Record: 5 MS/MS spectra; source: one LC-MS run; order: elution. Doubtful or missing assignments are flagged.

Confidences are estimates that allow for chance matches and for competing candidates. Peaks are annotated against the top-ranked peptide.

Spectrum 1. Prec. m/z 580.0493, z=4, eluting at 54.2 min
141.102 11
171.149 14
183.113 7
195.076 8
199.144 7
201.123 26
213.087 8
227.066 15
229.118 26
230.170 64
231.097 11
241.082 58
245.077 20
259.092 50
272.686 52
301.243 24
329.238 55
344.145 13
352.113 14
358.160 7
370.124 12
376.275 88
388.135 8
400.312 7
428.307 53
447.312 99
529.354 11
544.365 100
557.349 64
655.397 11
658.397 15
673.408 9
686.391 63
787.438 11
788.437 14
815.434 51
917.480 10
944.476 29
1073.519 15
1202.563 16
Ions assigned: none made
Top hit: none found

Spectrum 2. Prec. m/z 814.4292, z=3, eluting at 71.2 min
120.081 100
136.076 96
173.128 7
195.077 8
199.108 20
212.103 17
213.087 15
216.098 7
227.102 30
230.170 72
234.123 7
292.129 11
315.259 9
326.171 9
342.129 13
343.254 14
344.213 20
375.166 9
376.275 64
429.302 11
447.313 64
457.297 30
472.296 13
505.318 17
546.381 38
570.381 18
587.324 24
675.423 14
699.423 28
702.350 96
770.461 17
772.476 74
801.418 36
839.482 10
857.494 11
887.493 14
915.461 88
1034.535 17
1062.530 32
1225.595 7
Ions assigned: 120.081 (immonium F), 136.076 (immonium Y), 199.108 (internal PE-CO), 213.087 (internal DP), 227.102 (internal PE), 230.170 (cleaved tag), 292.129 (internal YQ), 315.259 (a1), 326.171 (internal PEV), 342.129 (internal DPE), 343.254 (b1), 376.275 (y1), 429.302 (y2-H2O), 447.313 (y2), 472.296 (b2), 546.381 (y3), 587.324 (b3), 675.423 (y4), 702.350 (b4), 772.476 (y5), 801.418 (b5), 915.461 (b6), 1034.535 (a7), 1062.530 (b7), 1225.595 (b8)
Top hit: [+229.1629]-LEDDVNFYQTVDPEVAK[+229.1629] at M+1 (0.99)
Modifications: a TMT 6/10/11-plex tag on the N-terminus and a TMT 6/10/11-plex tag on K17
Matched intensity: 81%
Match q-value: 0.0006
Organism: Pisum sativum

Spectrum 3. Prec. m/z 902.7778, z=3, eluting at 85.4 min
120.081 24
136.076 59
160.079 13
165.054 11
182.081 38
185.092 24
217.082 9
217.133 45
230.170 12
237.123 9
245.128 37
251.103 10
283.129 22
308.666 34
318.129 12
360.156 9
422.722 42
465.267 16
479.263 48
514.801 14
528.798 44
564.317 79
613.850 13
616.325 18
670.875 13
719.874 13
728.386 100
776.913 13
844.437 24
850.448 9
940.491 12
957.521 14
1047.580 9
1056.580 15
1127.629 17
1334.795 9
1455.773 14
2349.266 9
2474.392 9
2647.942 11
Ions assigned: 120.081 (immonium F), 136.076 (immonium Y), 182.081 (y1), 217.082 (internal TD), 217.133 (internal PF-CO), 230.170 (cleaved tag), 245.128 (internal PF), 283.129 (y2), 308.666 (b3(2+)), 318.129 (internal TTD), 360.156 (internal DPF), 422.722 (b5(2+)), 479.263 (b6(2+)), 528.798 (b7(2+)), 564.317 (b8(2+)), 613.850 (b9(2+)), 616.325 (b3), 670.875 (b10(2+)), 719.874 (b11-NH3(2+)), 728.386 (b11(2+)), 776.913 (b12(2+)), 844.437 (b5), 850.448 (b13(2+)), 940.491 (b6-NH3), 957.521 (b6), 1056.580 (b7), 1127.629 (b8), 1455.773 (b11)
Top hit: [+229.1629]-RDDVELVAVNDPFITTDYMTY (0.99)
Modifications: a TMT 6/10/11-plex tag on the N-terminus
Precursor error: +0.7 ppm
Matched intensity: 85%
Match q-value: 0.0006
Termini: one end was not made by the enzyme

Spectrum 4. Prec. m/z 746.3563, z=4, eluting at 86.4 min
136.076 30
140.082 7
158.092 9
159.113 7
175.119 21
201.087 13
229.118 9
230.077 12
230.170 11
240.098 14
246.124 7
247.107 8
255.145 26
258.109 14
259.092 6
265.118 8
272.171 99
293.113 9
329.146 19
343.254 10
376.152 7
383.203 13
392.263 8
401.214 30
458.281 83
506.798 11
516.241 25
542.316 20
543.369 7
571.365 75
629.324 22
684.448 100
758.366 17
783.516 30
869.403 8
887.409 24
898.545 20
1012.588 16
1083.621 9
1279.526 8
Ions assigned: 136.076 (immonium Y), 158.092 (y1-NH3), 175.119 (y1), 201.087 (internal AE), 229.118 (internal DI), 230.077 (internal N[+0.9840]N), 230.170 (cleaved tag), 240.098 (internal EQ-H2O), 255.145 (y2-NH3), 258.109 (internal EQ), 259.092 (internal EE), 265.118 (internal YE-CO), 272.171 (y2), 293.113 (internal YE), 329.146 (internal VN[+0.9840]N), 343.254 (b1), 383.203 (y3-H2O), 401.214 (y3), 458.281 (b2), 516.241 (y4), 543.369 (a3), 571.365 (b3), 629.324 (y5), 684.448 (b4), 758.366 (y6), 783.516 (b5), 869.403 (y7-H2O), 887.409 (y7), 898.545 (b6), 1012.588 (b7), 1083.621 (b8), 1279.526 (y11)
Top hit: [+229.1629]-IDILVN[+0.9840]NAAEQYEC[+45.9877]GSVEEIDEPR (0.85)
Organism: Pisum sativum

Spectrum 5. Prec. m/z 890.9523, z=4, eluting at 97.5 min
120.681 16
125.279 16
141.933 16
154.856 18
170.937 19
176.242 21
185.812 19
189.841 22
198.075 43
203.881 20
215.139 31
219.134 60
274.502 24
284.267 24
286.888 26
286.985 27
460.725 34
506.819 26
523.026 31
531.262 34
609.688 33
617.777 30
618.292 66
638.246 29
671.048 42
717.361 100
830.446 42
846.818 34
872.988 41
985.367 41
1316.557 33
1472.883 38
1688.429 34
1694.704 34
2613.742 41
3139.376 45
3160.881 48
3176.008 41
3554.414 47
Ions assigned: 219.134 (y2), 531.262 (b3), 618.292 (b4), 717.361 (b5), 830.446 (b6)
Top hit: [+229.1629]-EGDSVIVDADSDGNVIVLNGSTGAPDSLSDVLTV at M+1 (0.55); [+229.1629]-EGDSVIVDADSDGNVIVLN[+0.9840]GSTGAPDSLSDVLTV (0.05)
The extra dalton could be deamidation or an isotope peak.

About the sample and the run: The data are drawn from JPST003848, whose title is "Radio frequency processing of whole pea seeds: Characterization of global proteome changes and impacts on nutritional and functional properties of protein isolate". The sample was obtained from Lathyrus oleraceus subsp. oleraceus. The sample: material: seed protein isolate. Protein cleavage by trypsin. For these measurements the instrument was Q Exactive and fragmentation was done by HCD.